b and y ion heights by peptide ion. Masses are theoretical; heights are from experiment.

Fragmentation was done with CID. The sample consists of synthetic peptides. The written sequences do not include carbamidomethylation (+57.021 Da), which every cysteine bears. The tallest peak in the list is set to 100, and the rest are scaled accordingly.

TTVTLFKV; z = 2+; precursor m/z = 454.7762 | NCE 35
203.103	34	b2
246.181	12	y2
302.171	4	b3
353.729	9	y6++
393.250	23	y3
396.237	61	b7++
403.219	9	b4
404.252	4	y7++
506.334	17	y4
516.303	11	b5
607.381	61	y5
663.371	29	b6
706.450	100	y6
791.466	37	b7
807.497	3	y7

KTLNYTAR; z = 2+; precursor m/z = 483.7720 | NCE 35
175.119	3	y1
230.150	5	b2
246.156	3	y2
343.234	3	b3
347.204	10	y3
369.201	3	y6++
457.277	3	b4
510.267	14	y4
620.340	3	b5
624.310	27	y5
737.394	59	y6
792.425	5	b7
838.442	100	y7

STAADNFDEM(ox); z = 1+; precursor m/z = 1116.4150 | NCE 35
410.123	9	y3
446.188	12	b5
557.191	30	y4
560.231	1	b6
671.234	60	y5
707.299	48	b7
786.261	63	y6
822.326	86	b8
857.298	92	y7
928.335	68	y8
951.369	100	b9

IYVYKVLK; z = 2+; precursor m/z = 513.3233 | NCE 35
260.197	2	y2
277.155	35	b2
359.265	3	y3
375.250	9	y6++
376.223	6	b3
456.781	33	y7++
487.360	5	y4
650.424	33	y5
749.492	100	y6
766.450	4	b6
879.534	7	b7
912.555	12	y7

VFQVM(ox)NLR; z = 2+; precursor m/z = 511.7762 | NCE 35
175.119	9	y1
247.144	28	b2
275.144	2	y4++
288.203	6	y2
375.203	32	b3
388.708	62	y6++
402.246	18	y3
462.242	47	y7++
474.271	14	b4
549.281	42	y4
621.307	8	b5
648.350	78	y5
735.349	3	b6
776.408	100	y6
848.433	8	b7
923.477	3	y7

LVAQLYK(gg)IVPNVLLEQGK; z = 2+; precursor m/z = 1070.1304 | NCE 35
332.193	1	y3
412.255	2	b4
461.235	4	y4
525.340	4	b5
574.320	5	y5
687.404	6	y6
688.403	8	b6
786.472	2	y7
807.964	2	y13++
900.515	3	y8
928.536	2	y15++
930.541	18	b7
964.054	2	y16++
997.568	100	y9
1013.588	15	y17++
1043.625	18	b8
1096.636	41	y10
1142.693	35	b9
1209.720	31	y11
1451.858	16	y12
1452.857	14	b12
1565.941	3	b13
1614.921	12	y13
1679.025	3	b14
1728.005	3	y14
1808.068	2	b15

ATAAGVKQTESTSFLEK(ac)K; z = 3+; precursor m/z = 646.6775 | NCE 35
244.129	5	b3
300.179	6	b7++
315.166	13	b4
317.218	27	y2
353.710	11	y5++
364.208	2	b8++
372.188	6	b5
397.226	11	y6++
414.732	4	b9++
446.261	65	y3
447.750	17	y7++
471.256	28	b6
479.254	29	b10++
491.266	26	y8++
522.770	20	b11++
555.787	37	y9++
559.345	93	y4
573.293	45	b12++
599.351	47	b7
606.311	10	y10++
616.810	49	b13++
670.341	1	y11++
690.344	28	b14++
706.413	88	y5
727.410	9	b8
734.388	16	y12++
746.886	73	b15++
783.922	45	y13++
793.445	77	y6
811.407	52	b16++
812.433	47	y14++
828.457	10	b9
847.952	44	y15++
883.470	77	y16++
894.493	19	y7
896.460	100	b17++
933.994	4	y17++
957.500	26	b10
981.525	36	y8
1044.532	9	b11
1110.568	5	y9
1145.580	8	b12
1232.612	3	b13

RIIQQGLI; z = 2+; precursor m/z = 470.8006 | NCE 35
245.186	3	y2
270.192	2	b2
302.207	3	y3
348.711	13	b6++
383.277	14	b3
405.253	100	b7++
430.266	9	y4
511.335	9	b4
558.325	9	y5
639.394	6	b5
671.409	1	y6
696.415	29	b6
809.499	49	b7

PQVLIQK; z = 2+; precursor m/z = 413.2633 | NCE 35
147.113	17	y1
226.119	55	b2
251.173	2	y4++
275.171	12	y2
300.708	2	y5++
325.187	26	b3
364.737	5	y6++
388.255	19	y3
438.271	17	b4
501.340	33	y4
551.355	20	b5
600.408	100	y5
679.414	18	b6
728.466	23	y6

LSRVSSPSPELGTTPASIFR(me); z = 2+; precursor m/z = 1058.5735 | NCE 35
357.224	5	b3
449.287	3	y3
456.293	3	b4
520.772	1	b10++
536.319	4	y4
543.325	3	b5
577.314	2	b11++
603.330	1	y11++
605.825	1	b12++
607.356	2	y5
630.357	12	b6
656.349	2	b13++
704.409	21	y6
706.873	3	b14++
727.410	2	b7
790.918	2	b16++
805.457	7	y7
814.442	13	b8
830.931	2	y16++
834.434	3	b17++
880.465	1	y17++
906.504	7	y8
911.495	2	b9
958.515	10	y18++
963.526	21	y9
964.510	5	b19++
1002.031	13	y19++
1040.537	100	b10
1076.610	42	y10
1153.621	11	b11
1205.652	5	y11
1210.643	9	b12
1302.705	26	y12
1311.690	7	b13
1389.737	5	y13
1412.738	22	b14
1486.790	46	y14
1573.822	8	y15
1580.828	7	b16
1660.854	11	y16
1667.860	6	b17
1759.922	8	y17
1780.944	5	b18
1928.012	17	b19